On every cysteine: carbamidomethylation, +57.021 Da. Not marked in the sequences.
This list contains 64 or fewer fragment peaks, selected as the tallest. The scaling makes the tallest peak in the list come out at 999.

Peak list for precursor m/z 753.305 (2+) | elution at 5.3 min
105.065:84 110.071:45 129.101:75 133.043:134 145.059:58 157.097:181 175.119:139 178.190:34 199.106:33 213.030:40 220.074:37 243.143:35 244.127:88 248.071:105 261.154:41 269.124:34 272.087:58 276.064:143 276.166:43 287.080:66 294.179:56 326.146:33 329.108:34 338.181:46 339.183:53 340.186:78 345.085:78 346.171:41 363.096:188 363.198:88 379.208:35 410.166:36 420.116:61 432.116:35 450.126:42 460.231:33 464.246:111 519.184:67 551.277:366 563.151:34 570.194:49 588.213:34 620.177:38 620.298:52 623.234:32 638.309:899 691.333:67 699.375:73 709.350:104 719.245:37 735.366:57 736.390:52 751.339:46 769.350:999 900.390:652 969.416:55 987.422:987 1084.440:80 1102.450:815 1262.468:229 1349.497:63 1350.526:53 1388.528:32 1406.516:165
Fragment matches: y1 +R = 175.119 | y2 +T = 276.166 | y3 +S = 363.198 | y4 +T = 464.246 | y5 +S = 551.277 | y6 +S = 638.309 | y7 +M = 769.350 | y8 +M = 900.390 | y9 +S = 987.422 | y10 +D = 1102.450 | y11 +C = 1262.468 | y12 +S = 1349.497 | y13 +G = 1406.516 | b2 +VG = 157.097 | b3 +S = 244.127 | b5 +CD = 519.184 | y3-NH3 = 346.171 | y6-H2O = 620.298 | y7-H2O = 751.339 | y9-H2O = 969.416 | y10-H2O = 1084.440 | y11-NH3^2 = 623.234 | y13-H2O = 1388.528 | b6-H2O = 588.213 | b7-H2O = 719.245 | a2 = 129.101 | internal GS = 145.059 | internal SC-CO = 220.074 | internal SC = 248.071 | internal CD = 276.064 | internal SCD-H2O = 345.085 | internal SCD = 363.096 | internal GSCD = 420.116 | internal SCDS = 450.126 | Imm-C(cam) = 133.043
Proposed peptide: VGSCDSMMSSTSTR [99%]
Modifications: only the fixed ones | Calculated monoisotopic mass: 1504.5956 Da | Intensity explained: 83% | Measured neutral mass: 1504.595 Da | Order not fixed by the main ion series: none

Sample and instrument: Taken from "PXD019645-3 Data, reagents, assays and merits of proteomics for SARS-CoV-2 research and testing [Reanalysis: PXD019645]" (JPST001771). Sample details: material: cells. Protein cleavage by trypsin. Analysis was carried out on Orbitrap Fusion Lumos.